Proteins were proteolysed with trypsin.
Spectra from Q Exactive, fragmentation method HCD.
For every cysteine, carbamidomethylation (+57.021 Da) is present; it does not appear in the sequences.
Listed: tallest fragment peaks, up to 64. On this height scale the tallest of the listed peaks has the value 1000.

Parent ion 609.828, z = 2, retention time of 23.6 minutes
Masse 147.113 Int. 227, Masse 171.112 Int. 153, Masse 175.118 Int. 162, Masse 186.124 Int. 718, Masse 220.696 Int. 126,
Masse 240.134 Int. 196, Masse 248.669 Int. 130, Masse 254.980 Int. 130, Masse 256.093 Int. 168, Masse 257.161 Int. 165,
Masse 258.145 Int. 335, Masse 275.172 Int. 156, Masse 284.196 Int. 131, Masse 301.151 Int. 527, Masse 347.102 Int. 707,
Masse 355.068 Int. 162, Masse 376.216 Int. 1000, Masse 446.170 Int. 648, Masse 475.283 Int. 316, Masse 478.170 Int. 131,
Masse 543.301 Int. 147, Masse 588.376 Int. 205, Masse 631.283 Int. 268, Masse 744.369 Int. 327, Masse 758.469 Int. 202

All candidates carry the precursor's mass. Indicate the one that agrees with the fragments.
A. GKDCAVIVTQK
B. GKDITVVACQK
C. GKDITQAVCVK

A, which is GKDCAVIVTQK. Ion types: b and y; matched: 10 for A, 5 for B and 4 for C.

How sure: 0.99
Peak assignments: {"y1": 147.11, "int. AV": 171.11, "b2": 186.12, "y2-18": 257.16, "y2-17": 258.15, "y2": 275.17, "int. AVI": 284.20, "b3": 301.15, "int. DCA": 347.10, "y3": 376.22, "int. DCAV": 446.17, "y4": 475.28, "y5": 588.38, "b6": 631.28, "b7": 744.37, "y7": 758.47}